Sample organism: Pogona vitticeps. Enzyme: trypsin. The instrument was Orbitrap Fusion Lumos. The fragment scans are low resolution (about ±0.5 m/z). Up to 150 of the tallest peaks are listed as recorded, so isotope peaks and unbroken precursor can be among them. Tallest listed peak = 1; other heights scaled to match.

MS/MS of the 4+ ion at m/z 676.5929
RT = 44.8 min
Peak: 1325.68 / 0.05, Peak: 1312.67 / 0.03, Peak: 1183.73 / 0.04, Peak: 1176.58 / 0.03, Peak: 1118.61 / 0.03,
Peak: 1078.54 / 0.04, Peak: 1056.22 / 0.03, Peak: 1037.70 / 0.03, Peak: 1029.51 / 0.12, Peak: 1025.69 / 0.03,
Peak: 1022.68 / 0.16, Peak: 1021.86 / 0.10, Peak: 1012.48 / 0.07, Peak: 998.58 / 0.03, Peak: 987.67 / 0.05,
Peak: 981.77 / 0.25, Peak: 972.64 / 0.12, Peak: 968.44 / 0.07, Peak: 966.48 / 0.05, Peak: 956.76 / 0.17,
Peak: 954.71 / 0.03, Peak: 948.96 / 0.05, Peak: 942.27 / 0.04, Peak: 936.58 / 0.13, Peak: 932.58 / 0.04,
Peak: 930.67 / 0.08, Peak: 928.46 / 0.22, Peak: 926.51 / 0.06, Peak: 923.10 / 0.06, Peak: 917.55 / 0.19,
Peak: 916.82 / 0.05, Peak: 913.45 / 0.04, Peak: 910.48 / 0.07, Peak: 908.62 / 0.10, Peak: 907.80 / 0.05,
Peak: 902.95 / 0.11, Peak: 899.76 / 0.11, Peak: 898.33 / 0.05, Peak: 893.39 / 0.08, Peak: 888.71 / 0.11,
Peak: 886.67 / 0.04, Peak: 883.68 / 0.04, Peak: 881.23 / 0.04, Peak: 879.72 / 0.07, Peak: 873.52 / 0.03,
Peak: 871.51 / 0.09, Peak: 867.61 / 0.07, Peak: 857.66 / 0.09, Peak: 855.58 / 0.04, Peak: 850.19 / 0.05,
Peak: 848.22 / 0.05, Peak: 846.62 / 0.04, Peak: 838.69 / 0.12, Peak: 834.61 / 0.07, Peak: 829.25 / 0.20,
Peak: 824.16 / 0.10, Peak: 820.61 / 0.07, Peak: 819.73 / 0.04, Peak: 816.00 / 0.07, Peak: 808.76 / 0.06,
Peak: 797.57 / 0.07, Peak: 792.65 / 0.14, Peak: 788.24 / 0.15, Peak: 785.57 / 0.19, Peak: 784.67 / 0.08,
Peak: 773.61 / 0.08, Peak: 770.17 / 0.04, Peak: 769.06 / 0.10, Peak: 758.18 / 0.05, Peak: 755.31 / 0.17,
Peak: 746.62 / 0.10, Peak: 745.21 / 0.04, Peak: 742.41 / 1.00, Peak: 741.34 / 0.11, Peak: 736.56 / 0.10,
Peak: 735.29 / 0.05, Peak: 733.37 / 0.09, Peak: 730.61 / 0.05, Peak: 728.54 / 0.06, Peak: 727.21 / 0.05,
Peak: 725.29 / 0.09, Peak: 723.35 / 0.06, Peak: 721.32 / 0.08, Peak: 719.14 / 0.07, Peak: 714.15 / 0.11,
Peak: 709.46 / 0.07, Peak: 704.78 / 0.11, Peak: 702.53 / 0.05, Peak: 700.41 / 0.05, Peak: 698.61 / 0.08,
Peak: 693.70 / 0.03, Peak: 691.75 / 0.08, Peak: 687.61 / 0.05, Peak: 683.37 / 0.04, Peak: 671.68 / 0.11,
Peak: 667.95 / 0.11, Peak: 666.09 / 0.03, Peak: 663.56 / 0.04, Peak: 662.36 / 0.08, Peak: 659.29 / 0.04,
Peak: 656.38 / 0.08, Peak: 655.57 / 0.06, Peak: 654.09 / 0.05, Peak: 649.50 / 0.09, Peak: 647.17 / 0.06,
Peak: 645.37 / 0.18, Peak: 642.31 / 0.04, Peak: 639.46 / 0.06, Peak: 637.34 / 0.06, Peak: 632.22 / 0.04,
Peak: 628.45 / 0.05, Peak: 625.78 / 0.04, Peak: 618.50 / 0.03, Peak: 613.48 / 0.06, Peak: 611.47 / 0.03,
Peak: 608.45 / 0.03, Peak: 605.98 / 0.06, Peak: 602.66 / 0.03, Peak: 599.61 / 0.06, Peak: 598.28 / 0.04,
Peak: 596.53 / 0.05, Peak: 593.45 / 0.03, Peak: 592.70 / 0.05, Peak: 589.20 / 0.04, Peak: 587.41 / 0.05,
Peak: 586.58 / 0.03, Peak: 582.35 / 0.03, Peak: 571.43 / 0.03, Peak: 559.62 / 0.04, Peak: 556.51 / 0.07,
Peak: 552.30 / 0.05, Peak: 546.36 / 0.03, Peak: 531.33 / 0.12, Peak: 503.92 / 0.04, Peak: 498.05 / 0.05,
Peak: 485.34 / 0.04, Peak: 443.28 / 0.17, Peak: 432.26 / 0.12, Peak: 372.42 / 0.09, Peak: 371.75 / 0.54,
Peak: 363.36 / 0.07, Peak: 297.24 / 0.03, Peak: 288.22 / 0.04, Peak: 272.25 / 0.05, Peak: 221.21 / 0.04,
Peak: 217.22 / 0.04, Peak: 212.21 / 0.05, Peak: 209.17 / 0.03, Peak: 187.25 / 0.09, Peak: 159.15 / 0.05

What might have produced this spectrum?
1) VSSAPRGPSKASSITTFTGEPNVC(+57.02)PR (confidence 99%)

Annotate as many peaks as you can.
272.25 y(2); 432.26 y(3); 531.33 y(4); 645.37 y(5); 742.41 y(6); 371.75 y(6)^2; 871.51 y(7); 928.46 y(8); 1029.51 y(9); 1176.58 y(10); 746.62 y(13)^2; 187.25 b(2); 1325.68 b(14); 714.15 b(15)^2; 888.71 b(18)^2; 981.77 b(20)^2; 910.48 y(8)-H2O; 637.34 b(7)-H2O; 972.64 b(20)-H2O^2; 159.15 a(2); 725.29 b(22)^3 or y(6)-NH3

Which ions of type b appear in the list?
b2, b14, b15, b18 and b20.

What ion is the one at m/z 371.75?
m/z 371.75 is y(6)^2: the last 6 residues (PNVCPR), charge 2+.

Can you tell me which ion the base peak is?
The ion observed at m/z 742.41 is y(6). It represents the last 6 residues (PNVCPR), charge 1+.